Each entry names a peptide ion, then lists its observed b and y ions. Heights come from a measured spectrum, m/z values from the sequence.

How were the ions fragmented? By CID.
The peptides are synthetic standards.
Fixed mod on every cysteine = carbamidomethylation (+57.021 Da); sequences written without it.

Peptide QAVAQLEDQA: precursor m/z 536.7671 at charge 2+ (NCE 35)
peak_mz:200.103, ab:84, ann:b2
peak_mz:218.114, ab:61, ann:y2
peak_mz:299.171, ab:176, ann:b3
peak_mz:333.140, ab:396, ann:y3
peak_mz:370.208, ab:196, ann:b4
peak_mz:462.183, ab:442, ann:y4
peak_mz:498.267, ab:590, ann:b5
peak_mz:575.267, ab:420, ann:y5
peak_mz:611.351, ab:685, ann:b6
peak_mz:703.326, ab:173, ann:y6
peak_mz:740.394, ab:999, ann:b7
peak_mz:774.363, ab:170, ann:y7
peak_mz:855.421, ab:246, ann:b8
peak_mz:873.431, ab:90, ann:y8
peak_mz:944.468, ab:5, ann:y9
peak_mz:983.479, ab:50, ann:b9

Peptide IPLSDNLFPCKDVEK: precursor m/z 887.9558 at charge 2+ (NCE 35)
peak_mz:276.155, ab:20, ann:y2
peak_mz:324.228, ab:14, ann:b3
peak_mz:375.224, ab:97, ann:y3
peak_mz:411.260, ab:20, ann:b4
peak_mz:438.218, ab:5, ann:y7²⁺
peak_mz:490.251, ab:124, ann:y4
peak_mz:526.287, ab:108, ann:b5
peak_mz:568.294, ab:5, ann:y9²⁺
peak_mz:618.346, ab:42, ann:y5
peak_mz:625.316, ab:46, ann:y10²⁺
peak_mz:640.330, ab:126, ann:b6
peak_mz:643.334, ab:11, ann:b11²⁺
peak_mz:682.829, ab:14, ann:y11²⁺
peak_mz:700.848, ab:27, ann:b12²⁺
peak_mz:726.345, ab:158, ann:y12²⁺
peak_mz:750.382, ab:25, ann:b13²⁺
peak_mz:753.414, ab:137, ann:b7
peak_mz:778.376, ab:37, ann:y6
peak_mz:782.887, ab:130, ann:y13²⁺
peak_mz:814.903, ab:46, ann:b14²⁺
peak_mz:831.414, ab:662, ann:y14²⁺
peak_mz:875.429, ab:999, ann:y7
peak_mz:900.483, ab:119, ann:b8
peak_mz:997.535, ab:20, ann:b9
peak_mz:1022.498, ab:394, ann:y8
peak_mz:1135.582, ab:67, ann:y9
peak_mz:1157.566, ab:19, ann:b10
peak_mz:1249.625, ab:179, ann:y10
peak_mz:1285.661, ab:39, ann:b11
peak_mz:1364.651, ab:50, ann:y11
peak_mz:1400.688, ab:108, ann:b12
peak_mz:1451.683, ab:90, ann:y12
peak_mz:1499.756, ab:81, ann:b13
peak_mz:1564.768, ab:65, ann:y13
peak_mz:1628.799, ab:55, ann:b14
peak_mz:1661.820, ab:4, ann:y14

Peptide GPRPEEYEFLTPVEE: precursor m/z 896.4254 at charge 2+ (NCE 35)
peak_mz:277.103, ab:26, ann:y2
peak_mz:311.183, ab:6, ann:b3
peak_mz:376.171, ab:5, ann:y3
peak_mz:408.235, ab:1, ann:b4
peak_mz:473.224, ab:542, ann:y4
peak_mz:537.278, ab:6, ann:b5
peak_mz:553.251, ab:3, ann:b9²⁺
peak_mz:574.272, ab:226, ann:y5
peak_mz:609.793, ab:11, ann:b10²⁺
peak_mz:660.317, ab:56, ann:b11²⁺
peak_mz:666.321, ab:23, ann:b6
peak_mz:687.356, ab:41, ann:y6
peak_mz:708.843, ab:24, ann:b12²⁺
peak_mz:758.378, ab:98, ann:b13²⁺
peak_mz:819.388, ab:2, ann:y13²⁺
peak_mz:822.899, ab:273, ann:b14²⁺
peak_mz:829.384, ab:21, ann:b7
peak_mz:834.424, ab:60, ann:y7
peak_mz:867.915, ab:3, ann:y14²⁺
peak_mz:958.427, ab:90, ann:b8
peak_mz:963.467, ab:11, ann:y8
peak_mz:1105.495, ab:87, ann:b9
peak_mz:1126.530, ab:12, ann:y9
peak_mz:1218.579, ab:386, ann:b10
peak_mz:1255.573, ab:6, ann:y10
peak_mz:1319.627, ab:999, ann:b11
peak_mz:1384.615, ab:2, ann:y11
peak_mz:1416.679, ab:1, ann:b12
peak_mz:1481.668, ab:13, ann:y12
peak_mz:1515.748, ab:53, ann:b13
peak_mz:1644.790, ab:1, ann:b14

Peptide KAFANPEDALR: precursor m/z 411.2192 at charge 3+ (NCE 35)
peak_mz:175.119, ab:31, ann:y1
peak_mz:180.124, ab:3, ann:y3²⁺
peak_mz:200.139, ab:17, ann:b2
peak_mz:209.626, ab:7, ann:b4²⁺
peak_mz:237.637, ab:26, ann:y4²⁺
peak_mz:266.648, ab:61, ann:b5²⁺
peak_mz:288.203, ab:54, ann:y2
peak_mz:302.158, ab:3, ann:y5²⁺
peak_mz:315.174, ab:86, ann:b6²⁺
peak_mz:347.208, ab:36, ann:b3
peak_mz:350.685, ab:999, ann:y6²⁺
peak_mz:359.240, ab:106, ann:y3
peak_mz:379.695, ab:556, ann:b7²⁺
peak_mz:407.706, ab:1, ann:y7²⁺
peak_mz:418.245, ab:83, ann:b4
peak_mz:437.209, ab:114, ann:b8²⁺
peak_mz:443.225, ab:11, ann:y8²⁺
peak_mz:472.727, ab:42, ann:b9²⁺
peak_mz:474.267, ab:924, ann:y4
peak_mz:529.269, ab:16, ann:b10²⁺
peak_mz:532.288, ab:385, ann:b5
peak_mz:552.278, ab:12, ann:y10²⁺
peak_mz:603.310, ab:37, ann:y5
peak_mz:629.341, ab:9, ann:b6
peak_mz:700.362, ab:37, ann:y6
peak_mz:758.383, ab:21, ann:b7
peak_mz:873.410, ab:3, ann:b8
peak_mz:944.447, ab:3, ann:b9